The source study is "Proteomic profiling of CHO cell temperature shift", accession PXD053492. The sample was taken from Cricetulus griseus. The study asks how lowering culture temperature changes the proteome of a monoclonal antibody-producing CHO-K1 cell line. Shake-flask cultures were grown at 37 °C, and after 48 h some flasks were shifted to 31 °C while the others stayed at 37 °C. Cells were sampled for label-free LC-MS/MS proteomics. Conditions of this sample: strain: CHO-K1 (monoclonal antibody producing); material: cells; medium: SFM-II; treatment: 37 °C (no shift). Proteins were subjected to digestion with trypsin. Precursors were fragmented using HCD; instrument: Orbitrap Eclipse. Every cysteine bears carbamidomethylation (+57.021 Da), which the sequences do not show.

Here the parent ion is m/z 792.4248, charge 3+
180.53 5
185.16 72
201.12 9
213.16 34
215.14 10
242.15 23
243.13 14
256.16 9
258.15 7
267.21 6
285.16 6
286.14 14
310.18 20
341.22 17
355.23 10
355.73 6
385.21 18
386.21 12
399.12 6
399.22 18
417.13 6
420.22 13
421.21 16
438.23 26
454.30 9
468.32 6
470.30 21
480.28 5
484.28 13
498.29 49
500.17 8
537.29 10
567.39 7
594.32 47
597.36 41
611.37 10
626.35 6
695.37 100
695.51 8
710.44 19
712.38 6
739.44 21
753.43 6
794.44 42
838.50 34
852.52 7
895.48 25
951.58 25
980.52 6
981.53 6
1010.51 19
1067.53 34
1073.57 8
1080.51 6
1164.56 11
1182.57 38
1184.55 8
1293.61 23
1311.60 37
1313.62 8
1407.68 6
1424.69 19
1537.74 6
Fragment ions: y2 +YK = 310.18, y3 +Q = 438.23, y5 +GV = 594.32, y6 +T = 695.37, y7 +V = 794.44, y8 +T = 895.48, y9 +D = 1010.51, y10 +G = 1067.53, y11 +D = 1182.57, y12 +E = 1311.60, y13 +L = 1424.69, b2 +VI = 213.16, b4 +EG = 399.22, b5 +V = 498.29, b6 +V = 597.36, b7 +L = 710.44, b8 +Q = 838.50, b9 +L = 951.58, y3-H2O = 420.22, y3-NH3 = 421.21, y11-H2O = 1164.56, y18-NH3++ = 980.52, b5-H2O = 480.28, a2 = 185.16, a5 = 470.30, internal-TV = 201.12, internal-IE-CO = 215.14, internal-LQ = 242.15, internal-IE = 243.13, internal-GVV = 256.16, internal-VTG = 258.15, internal-GVQ = 285.16, internal-EGV = 286.14, internal-VLQ = 341.22, internal-LQL = 355.23, internal-EGVV = 385.21, internal-VLQL = 454.30, internal-LQLL = 468.32, internal-QLLE = 484.28
Match: VIEGVVLQLLEDGDTVTGVQYK
Match confidence: 99%
Modifications: none | Precursor error: -4.5 ppm | Intensity explained: 82% | Cleavages seen: 17 of 21 | Observed mass: 2374.253 Da | Order taken from the database: V1-I2, E3-G4, G18-V19, Y21-K22